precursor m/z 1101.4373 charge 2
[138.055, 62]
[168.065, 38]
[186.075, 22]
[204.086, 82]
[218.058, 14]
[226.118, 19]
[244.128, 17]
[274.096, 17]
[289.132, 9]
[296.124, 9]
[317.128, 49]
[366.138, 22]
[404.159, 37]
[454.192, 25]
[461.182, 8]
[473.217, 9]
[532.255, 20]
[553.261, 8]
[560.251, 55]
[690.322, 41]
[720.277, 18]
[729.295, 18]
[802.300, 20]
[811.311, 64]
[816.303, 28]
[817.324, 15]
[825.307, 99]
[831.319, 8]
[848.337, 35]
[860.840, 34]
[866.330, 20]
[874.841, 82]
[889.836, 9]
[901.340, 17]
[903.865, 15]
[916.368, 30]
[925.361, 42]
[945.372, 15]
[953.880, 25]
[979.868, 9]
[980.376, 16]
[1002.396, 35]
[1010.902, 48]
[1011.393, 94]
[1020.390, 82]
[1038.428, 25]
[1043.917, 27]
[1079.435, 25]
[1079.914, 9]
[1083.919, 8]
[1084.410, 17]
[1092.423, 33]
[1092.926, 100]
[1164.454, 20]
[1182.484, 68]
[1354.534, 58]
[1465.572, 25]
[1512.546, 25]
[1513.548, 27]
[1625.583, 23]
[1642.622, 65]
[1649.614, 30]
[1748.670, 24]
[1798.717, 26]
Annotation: 296.124 (y2 +NY), 454.192 (y4 +TG), 553.261 (y5 +V), 690.322 (y6 +H), 1038.428 (y9 +SC(+57.02)T), 1182.484 (y11 +GS), 1354.534 (y13 +GD), 1642.622 (y15 +C(+57.02)Q), 1798.717 (y17 +GV), 979.868 (y18++ +C(+57.02)), 1043.917 (y19++ +K), 244.128 (b2 +DK), 404.159 (b3 +C(+57.02)), 461.182 (b4 +G), 560.251 (b5 +V), 720.277 (b6 +C(+57.02)), 848.337 (b7 +Q), 1020.390 (b9 +GD), 1164.454 (b11 +GS), 1512.546 (b14 +SC(+57.02)T), 1649.614 (b15 +H), 825.307 (b15++), 1748.670 (b16 +V), 874.841 (b16++), 925.361 (b17++ +T), 953.880 (b18++ +G), 1010.902 (b19++ +N), 1465.572 (y14-NH3), 1625.583 (y15-NH3), 226.118 (b2-H2O), 831.319 (b7-NH3), 1002.396 (b9-H2O), 816.303 (b15-H2O++), 866.330 (b16-NH3++), 916.368 (b17-H2O++), 945.372 (b18-NH3++), 532.255 (a5), 1092.423 (prec-H2O++), 1092.926 (prec-NH3++), 218.058 (int C(+57.02)G), 289.132 (int KC(+57.02)), 317.128 (int C(+57.02)GV), 980.376 (y18++ iso1), 1513.548 (b14 iso1)
Proposed peptide: DKC(+57.02)GVC(+57.02)QGDGSSC(+57.02)THVTGNY (very high, 99%)
Modified residues: carbamidomethylation on C3, carbamidomethylation on C6 and carbamidomethylation on C13
Precursor mass error: +1.3 ppm
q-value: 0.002
Source protein: ADAMTS-like protein 2 (Adamtsl2, Q7TSK7)
Order not fixed by the main ion series: G8-D9, G10-S11, S12-T14

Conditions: The sample was obtained from Mus musculus. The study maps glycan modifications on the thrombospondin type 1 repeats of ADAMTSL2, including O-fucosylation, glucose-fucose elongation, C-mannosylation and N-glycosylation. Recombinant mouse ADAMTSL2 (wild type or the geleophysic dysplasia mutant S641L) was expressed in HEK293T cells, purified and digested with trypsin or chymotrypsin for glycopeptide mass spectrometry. The sample: strain: HEK293T (expression host); material: purified recombinant ADAMTSL2-Myc-6xHis protein. Protein digestion was performed with chymotrypsin. Precursors were fragmented using HCD; instrument: Q Exactive.